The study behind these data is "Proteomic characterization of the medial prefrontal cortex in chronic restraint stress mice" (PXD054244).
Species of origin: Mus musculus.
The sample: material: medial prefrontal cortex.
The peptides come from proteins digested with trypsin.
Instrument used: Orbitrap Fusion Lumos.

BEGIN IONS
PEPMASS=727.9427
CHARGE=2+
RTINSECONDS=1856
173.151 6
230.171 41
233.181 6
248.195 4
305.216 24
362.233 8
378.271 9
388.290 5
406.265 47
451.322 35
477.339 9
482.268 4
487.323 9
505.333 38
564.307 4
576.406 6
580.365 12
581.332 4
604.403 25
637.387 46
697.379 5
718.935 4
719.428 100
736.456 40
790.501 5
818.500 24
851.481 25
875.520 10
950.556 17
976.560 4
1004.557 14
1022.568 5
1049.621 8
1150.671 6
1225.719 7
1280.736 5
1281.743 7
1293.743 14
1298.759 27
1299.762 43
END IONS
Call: [TMTpro]-TVVDVGEK[TMTpro]
Match probability: 0.99
Molecular formula: C52[13C]14H113N11[15N]4O20 | Error: +4.9 ppm | Intensity explained: 71% | Backbone bonds with an ion: 7 of 7 | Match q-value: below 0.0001 | From protein: Tetratricopeptide repeat protein 7B (Ttc7b, E9Q6P5) | Precursor neutral mass: 1453.871 Da | Order not shown by the fragments: none
Fragment ions:
ion	m/z
intact tag	305.216
a_1	378.271
b_1	406.265
y_1	451.322
a_2	477.339
b_2-H2O	487.323
b_2	505.333
a_3	576.406
y_2	580.365
b_3	604.403
y_3	637.387
parent-H2O++	718.935
b_4	719.428
y_4	736.456
a_5	790.501
b_5	818.500
y_5	851.481
b_6	875.520
y_6	950.556
b_7	1004.557
y_7	1049.621